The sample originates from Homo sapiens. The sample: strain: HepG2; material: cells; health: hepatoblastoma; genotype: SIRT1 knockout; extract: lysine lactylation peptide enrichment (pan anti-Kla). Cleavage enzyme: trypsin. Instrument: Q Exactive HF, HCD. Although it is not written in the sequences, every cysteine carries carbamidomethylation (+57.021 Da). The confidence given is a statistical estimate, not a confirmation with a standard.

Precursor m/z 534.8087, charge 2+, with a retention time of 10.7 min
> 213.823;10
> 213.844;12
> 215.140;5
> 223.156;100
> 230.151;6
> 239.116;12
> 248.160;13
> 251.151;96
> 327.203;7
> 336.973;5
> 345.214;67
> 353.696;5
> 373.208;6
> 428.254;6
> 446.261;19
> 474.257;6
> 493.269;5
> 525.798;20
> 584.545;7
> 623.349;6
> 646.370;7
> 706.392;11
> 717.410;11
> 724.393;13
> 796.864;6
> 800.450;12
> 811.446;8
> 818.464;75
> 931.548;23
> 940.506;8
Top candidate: HLTAK[+72.0211]TPTK (prob. 75%)
Assigned peaks: a2+ = 223.156 | b2+ = 251.151 | y7+ = 818.464 | y3+ = 345.214 | y8+ = 931.548 | parent-H2O++ = 525.798 | y4+ = 446.261 | y2+ = 248.160 | b6+ = 724.393 | y7-H2O+ = 800.450 | b6-H2O+ = 706.392 | y6+ = 717.410 | y5+ = 646.370 | y3-H2O+ = 327.203 | internal TAK[+72.0211]T = 474.257 | y4-H2O+ = 428.254 | y2-H2O+ = 230.151 | b5+ = 623.349 | internal TAK[+72.0211] = 373.208 | internal LT = 215.140 | b6-H2O++ = 353.696